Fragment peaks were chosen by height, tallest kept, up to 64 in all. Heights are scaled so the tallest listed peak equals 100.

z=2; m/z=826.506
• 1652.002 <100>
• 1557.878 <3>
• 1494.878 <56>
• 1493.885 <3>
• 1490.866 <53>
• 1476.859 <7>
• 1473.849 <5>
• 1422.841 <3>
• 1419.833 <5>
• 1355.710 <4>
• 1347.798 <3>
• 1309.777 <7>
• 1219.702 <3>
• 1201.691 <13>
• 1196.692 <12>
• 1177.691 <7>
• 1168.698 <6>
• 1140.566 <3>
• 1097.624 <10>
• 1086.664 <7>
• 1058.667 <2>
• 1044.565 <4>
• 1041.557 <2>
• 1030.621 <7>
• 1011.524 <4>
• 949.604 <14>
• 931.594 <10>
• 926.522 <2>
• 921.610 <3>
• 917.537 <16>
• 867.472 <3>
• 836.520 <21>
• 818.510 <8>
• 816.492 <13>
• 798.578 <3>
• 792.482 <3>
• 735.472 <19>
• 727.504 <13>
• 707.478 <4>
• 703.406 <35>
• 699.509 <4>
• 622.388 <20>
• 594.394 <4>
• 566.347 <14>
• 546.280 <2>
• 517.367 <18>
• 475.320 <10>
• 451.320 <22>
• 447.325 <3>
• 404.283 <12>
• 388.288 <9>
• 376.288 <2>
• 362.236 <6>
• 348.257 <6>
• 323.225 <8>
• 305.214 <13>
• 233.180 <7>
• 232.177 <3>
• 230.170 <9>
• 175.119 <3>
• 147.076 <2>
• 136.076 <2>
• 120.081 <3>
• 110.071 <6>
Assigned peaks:
451.320	y1+
566.347	y2+
703.406	y3+
816.492	y4+
917.537	y5+
1030.621	y6+
1177.691	y7+
362.236	b1+
475.320	b2+
622.388	b3+
735.472	b4+
836.520	b5+
949.604	b6+
1086.664	b7+
1201.691	b8+
818.510	b5-H2O+
931.594	b6-H2O+
447.325	a2+
594.394	a3+
707.478	a4+
921.610	a6+
1058.667	a7+
1652.002	prec+
110.071	imm H
120.081	imm F
305.214	tag ion
Interpretation: (tmtpro)-GLFITIHDK(tmtpro)
How sure: high, 99%
Modifications: a TMTpro tag on the N-terminus and a TMTpro tag on K9
Monoisotopic mass: 1650.9954 Da
Explained intensity: 56%
Cleavages seen: 8 of 8
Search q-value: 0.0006
Precursor neutral mass: 1650.997 Da

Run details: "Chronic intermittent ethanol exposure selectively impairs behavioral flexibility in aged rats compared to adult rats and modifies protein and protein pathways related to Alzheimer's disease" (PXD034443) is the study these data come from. Organism(s): Rattus norvegicus. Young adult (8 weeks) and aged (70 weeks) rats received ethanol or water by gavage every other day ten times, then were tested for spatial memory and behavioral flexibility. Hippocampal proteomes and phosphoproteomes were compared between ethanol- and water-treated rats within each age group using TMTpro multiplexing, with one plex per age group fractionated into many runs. Sample conditions: material: hippocampus; time: aged (70 weeks old at start); tmt mix: ethanol gavage and water gavage rats; fraction: 19. Protein digestion was performed with trypsin. Spectra from Q Exactive HF.